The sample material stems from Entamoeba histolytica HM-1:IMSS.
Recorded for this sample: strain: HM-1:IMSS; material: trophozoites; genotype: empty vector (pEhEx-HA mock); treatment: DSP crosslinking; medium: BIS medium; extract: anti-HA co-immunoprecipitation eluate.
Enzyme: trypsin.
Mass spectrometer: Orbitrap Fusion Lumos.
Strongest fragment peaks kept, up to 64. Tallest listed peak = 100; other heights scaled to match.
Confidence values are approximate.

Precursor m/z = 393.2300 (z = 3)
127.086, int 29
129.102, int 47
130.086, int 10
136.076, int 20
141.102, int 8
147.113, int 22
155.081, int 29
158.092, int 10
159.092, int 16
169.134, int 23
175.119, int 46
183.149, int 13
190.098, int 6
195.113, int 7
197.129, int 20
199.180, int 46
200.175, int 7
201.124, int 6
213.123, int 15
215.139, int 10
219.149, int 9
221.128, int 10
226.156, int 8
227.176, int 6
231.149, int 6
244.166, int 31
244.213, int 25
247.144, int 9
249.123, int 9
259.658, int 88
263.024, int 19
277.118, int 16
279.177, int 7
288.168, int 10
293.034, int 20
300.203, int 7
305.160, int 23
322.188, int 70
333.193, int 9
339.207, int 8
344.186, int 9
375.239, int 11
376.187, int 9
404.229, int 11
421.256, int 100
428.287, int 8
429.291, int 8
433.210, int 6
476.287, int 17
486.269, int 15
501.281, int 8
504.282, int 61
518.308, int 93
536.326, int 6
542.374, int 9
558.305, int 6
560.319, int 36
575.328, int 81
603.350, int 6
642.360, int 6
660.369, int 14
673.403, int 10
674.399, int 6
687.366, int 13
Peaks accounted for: 175.12 [y1 +R], 322.19 [y2 +F], 421.26 [y3 +V], 518.31 [y4 +P], 259.66 [y4++], 575.33 [y5 +G], 288.17 [y5++], 674.40 [y6 +V], 375.24 [b3 +KVF], 504.28 [b4 +E], 603.35 [b5 +V], 660.37 [b6 +G], 158.09 [y1-NH3], 305.16 [y2-NH3], 404.23 [y3-NH3], 501.28 [y4-NH3], 558.31 [y5-NH3], 486.27 [b4-H2O], 642.36 [b6-H2O], 200.18 [a2], 476.29 [a4], 127.09 [internal GP-CO], 155.08 [internal GP], 169.13 [internal PV-CO], 197.13 [internal PV], 219.15 [internal VF-CO], 247.14 [internal VF], 249.12 [internal FE-CO], 277.12 [internal FE], 376.19 [internal VFE], 433.21 [internal FEVG]
Sequence: KVFEVGPVFR
Reliability: 0.99
Modified residues: none
Share of listed intensity explained: 64%
Cleavages seen: 7 of 9
Order not shown by the fragments: K1-F3